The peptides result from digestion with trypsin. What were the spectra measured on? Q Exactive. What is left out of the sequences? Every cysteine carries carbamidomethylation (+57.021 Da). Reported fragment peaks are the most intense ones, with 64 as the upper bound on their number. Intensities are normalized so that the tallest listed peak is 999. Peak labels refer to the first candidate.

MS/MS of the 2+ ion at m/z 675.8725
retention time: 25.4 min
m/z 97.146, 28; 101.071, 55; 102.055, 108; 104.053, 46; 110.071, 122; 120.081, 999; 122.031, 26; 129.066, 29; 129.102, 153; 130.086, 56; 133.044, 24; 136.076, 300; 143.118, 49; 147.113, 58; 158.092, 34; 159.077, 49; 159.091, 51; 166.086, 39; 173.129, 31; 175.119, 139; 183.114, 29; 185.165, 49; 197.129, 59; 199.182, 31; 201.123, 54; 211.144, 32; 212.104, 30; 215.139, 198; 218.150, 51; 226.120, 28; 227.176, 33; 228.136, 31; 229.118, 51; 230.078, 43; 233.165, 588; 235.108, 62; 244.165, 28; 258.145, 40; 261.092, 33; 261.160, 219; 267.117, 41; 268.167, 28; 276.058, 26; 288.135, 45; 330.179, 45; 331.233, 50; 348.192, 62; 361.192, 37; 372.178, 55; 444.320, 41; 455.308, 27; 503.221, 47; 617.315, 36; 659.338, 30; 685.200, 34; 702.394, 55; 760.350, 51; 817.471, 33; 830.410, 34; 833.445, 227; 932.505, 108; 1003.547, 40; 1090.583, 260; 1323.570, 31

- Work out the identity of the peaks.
  imm(E) at 102.055 | imm(M) at 104.053 | imm(F) at 120.081 | y1-H2O at 129.102 | y1-NH3 at 130.086 | y1 at 147.113 | internal-SA at 159.077 | internal-LL-CO at 199.182 | y2-NH3 at 201.123 | y2 at 218.150 | internal-LL at 227.176 | a2 at 233.165 | internal-FS at 235.108 | internal-SAV at 258.145 | internal-ME at 261.092 | b2 at 261.160 | b3-H2O at 330.179 | y3 at 331.233 | b3 at 348.192 | internal-EEL at 372.178 | y4 at 444.320 | y7 at 833.445 | y8 at 932.505 | y9 at 1003.547 | y10 at 1090.583

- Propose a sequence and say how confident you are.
  IFSAVMEELLAK
Posterior probability: 99%
Competing matches: none found

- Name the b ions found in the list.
  b2 and b3.